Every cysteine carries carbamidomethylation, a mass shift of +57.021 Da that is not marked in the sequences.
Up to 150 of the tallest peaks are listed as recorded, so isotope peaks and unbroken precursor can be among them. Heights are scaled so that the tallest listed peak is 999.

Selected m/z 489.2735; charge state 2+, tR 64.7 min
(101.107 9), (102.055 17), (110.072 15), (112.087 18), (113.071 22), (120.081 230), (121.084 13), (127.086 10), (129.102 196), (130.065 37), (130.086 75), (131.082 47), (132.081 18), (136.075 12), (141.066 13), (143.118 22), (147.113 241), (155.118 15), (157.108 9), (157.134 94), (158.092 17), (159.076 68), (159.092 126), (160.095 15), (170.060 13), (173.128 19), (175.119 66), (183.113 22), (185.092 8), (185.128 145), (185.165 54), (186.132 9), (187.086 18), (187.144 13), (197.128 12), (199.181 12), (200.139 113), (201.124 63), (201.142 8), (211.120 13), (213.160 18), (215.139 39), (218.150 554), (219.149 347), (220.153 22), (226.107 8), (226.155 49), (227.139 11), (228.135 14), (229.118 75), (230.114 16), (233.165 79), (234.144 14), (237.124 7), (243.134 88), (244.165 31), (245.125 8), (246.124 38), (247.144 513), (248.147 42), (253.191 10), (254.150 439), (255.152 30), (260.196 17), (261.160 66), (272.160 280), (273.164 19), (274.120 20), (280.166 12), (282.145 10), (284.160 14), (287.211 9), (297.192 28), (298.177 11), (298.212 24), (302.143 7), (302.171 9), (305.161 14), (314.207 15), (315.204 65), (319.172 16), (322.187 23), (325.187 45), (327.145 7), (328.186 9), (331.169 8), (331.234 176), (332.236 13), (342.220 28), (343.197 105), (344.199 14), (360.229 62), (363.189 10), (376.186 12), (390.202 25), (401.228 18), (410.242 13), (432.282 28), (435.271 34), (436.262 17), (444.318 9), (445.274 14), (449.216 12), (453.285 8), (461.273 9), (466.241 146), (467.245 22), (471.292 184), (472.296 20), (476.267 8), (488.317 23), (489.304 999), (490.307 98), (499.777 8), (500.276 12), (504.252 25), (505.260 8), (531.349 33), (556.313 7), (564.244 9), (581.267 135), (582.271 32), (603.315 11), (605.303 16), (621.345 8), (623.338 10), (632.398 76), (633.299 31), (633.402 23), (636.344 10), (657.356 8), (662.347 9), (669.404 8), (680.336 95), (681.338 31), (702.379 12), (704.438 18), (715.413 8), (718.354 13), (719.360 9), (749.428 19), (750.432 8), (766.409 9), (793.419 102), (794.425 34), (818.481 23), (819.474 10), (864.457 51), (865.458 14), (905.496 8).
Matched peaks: 112.087 = imm R-NH3, 120.081 = imm F, 121.084 = imm F M+1, 157.108 = y1-H2O, 157.134 = a2, 158.092 = y1-NH3, 175.119 = y1, 185.128 = b2, 186.132 = b2 M+1, 245.125 = y2-NH3, 298.212 = b3, 302.143 = y3-NH3, 319.172 = y3, 449.216 = y4-NH3, 466.241 = y4, 467.245 = y4 M+1, 564.244 = y5-NH3, 581.267 = y5, 582.271 = y5 M+1, 680.336 = y6, 681.338 = y6 M+1, 793.419 = y7, 794.425 = y7 M+1, 864.457 = y8, 865.458 = y8 M+1
Best match: LALVDFGSR
P(correct): 99%
Elemental formula: C44H72N12O13
Explained intensity: 16%
Bonds covered: 7 of 8
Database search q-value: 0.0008
Order not shown by the fragments: G7-S8

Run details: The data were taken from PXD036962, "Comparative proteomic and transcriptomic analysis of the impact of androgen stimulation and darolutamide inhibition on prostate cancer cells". The sample analysed here came from Homo sapiens. Conditions of this sample: strain: VCaP; material: prostate cancer cell line. Protease: trypsin. Fragmentation was carried out by HCD, with Q Exactive Plus as the instrument.